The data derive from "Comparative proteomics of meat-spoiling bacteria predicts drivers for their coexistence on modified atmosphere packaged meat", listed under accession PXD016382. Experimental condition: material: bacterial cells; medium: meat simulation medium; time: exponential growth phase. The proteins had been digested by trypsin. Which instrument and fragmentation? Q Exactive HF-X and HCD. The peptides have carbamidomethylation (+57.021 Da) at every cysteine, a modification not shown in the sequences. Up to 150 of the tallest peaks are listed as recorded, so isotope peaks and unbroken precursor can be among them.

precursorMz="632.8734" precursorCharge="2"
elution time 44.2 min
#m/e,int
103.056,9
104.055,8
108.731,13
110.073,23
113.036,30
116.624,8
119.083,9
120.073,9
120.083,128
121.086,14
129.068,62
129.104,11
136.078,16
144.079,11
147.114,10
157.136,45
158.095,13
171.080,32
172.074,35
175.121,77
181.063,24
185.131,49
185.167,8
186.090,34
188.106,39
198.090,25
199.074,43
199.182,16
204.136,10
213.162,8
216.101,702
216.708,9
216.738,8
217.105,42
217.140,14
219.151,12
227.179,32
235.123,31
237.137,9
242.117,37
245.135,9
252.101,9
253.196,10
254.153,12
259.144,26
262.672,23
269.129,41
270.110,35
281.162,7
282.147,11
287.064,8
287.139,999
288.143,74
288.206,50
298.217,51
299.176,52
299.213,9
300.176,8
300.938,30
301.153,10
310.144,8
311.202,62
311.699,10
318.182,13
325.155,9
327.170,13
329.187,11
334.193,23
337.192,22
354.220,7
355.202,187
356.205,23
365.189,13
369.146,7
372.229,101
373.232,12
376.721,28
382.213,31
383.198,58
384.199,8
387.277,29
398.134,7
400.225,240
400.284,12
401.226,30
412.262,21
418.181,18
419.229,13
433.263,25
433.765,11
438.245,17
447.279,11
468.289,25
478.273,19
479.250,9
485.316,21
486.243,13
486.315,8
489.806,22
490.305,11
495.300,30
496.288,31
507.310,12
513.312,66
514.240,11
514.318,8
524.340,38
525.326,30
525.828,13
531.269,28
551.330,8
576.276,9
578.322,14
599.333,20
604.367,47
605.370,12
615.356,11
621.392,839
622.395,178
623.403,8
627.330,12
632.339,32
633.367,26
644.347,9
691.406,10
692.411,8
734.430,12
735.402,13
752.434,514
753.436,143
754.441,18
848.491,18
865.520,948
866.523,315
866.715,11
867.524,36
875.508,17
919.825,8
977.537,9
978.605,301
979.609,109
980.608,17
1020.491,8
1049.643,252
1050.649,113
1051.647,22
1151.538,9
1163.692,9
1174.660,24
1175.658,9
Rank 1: TNAILMPHVIR
Chance of being right: 99%
Also possible: none found
Molecular formula: C56H97N17O14S | Theoretical neutral mass: 1263.7122 Da | Share of listed intensity explained: 85% | Bond coverage: 10 of 10
Ion assignments: b3 287.14, y7 865.52, y5 621.39, b2 216.10, y6 752.43, y7 13C 866.52, y8 978.61, y9 1049.64, b4 400.23, y5 13C 622.40, y6 13C 753.44, y9 13C 1050.65, y8 13C 979.61, a4 372.23, y1 175.12, b3 13C 288.14, b5 513.31, y5^2 311.20, b4-NH3 383.20, int. NAI 299.18, int. AIL 298.22, y2 288.21, int. AI 185.13, y5-NH3 604.37, int. AI-CO 157.14, b2-NH3 199.07, b2 13C 217.11, b3-H2O 269.13, a2 188.11, y4 524.34, y7 13C2 867.52, b3-NH3 270.11, int. NA 186.09, int. IL 227.18, int. PH 235.12, b5-NH3 496.29, b4-H2O 382.21, b5-H2O 495.30, b4 13C 401.23, y9^2 525.33, y3 387.28, y6^2 376.72, a3 259.14, b2-H2O 198.09, y7^2 433.26, imm(H) 110.07, int. PHV 334.19, y8^2 489.81, y9 13C2 1051.65, int. NAIL 412.26, a5 485.32, y6 13C2 754.44, y7-NH3 848.49, y8 13C2 980.61, int. IL-CO 199.18, int. LM-CO 217.14, y6-NH3 735.40, y1-NH3 158.10, y9^2 13C 525.83, b6-NH3 627.33, y5-NH3 13C 605.37, y4-NH3 507.31, a4 13C 373.23, y8^2 13C 490.31, y7^2 13C 433.77, int. PHVI 447.28, int. HV 237.14, int. LM 245.14, b6 644.35, int. LMPH 479.25, y10 1163.69, b9 977.54, imm(M) 104.06, int. VI-CO 185.17, int. VI 213.16, b5 13C 514.32, y5 13C2 623.40, a5 13C 486.32, b4-NH3 13C 384.20